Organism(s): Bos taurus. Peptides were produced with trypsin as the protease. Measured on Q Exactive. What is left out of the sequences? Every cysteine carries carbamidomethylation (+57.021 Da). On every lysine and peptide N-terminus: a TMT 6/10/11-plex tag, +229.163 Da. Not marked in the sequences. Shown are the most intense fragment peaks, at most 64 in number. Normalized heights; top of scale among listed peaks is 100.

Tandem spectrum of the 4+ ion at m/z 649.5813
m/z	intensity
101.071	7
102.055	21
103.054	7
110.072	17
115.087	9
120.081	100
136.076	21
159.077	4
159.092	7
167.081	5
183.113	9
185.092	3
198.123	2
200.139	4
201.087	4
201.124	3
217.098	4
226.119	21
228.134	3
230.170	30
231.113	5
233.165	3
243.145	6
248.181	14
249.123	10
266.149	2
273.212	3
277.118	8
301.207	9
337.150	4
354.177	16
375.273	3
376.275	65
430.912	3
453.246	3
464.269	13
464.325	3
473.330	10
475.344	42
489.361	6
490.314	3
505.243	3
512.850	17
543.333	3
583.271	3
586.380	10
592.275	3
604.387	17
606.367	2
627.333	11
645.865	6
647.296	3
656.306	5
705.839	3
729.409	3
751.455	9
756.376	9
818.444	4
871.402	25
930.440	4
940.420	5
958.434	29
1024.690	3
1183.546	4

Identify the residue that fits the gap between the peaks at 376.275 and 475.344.
The interval measures 99.069 and matches valine (V), residue mass 99.068.

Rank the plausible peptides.
AYYEDSPQQVFSAEFEVK, confident

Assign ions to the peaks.
101.071 Q immonium; 102.055 E immonium; 120.081 F immonium; 136.076 Y immonium; 159.077 SA internal; 167.081 SP-H2O internal; 185.092 SP internal; 198.123 PQ-CO internal; 200.139 QV-CO internal; 201.087 AE internal; 226.119 PQ internal; 228.134 QV internal; 230.170 whole tag; 249.123 EF-CO internal; 273.212 a1; 277.118 EF internal; 301.207 b1; 354.177 PQQ internal; 376.275 y1; 453.246 PQQV internal; 464.269 b2; 475.344 y2; 586.380 y3-H2O; 604.387 y3; 627.333 b3; 751.455 y4; 756.376 b4; 871.402 b5; 930.440 a6; 940.420 b6-H2O; 958.434 b6; 1183.546 b8

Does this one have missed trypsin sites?
No, none.

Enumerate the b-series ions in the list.
b1, b2, b3, b4, b5, b6 and b8.

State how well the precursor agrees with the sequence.
Calc. m/z 649.5809, error +0.6 ppm.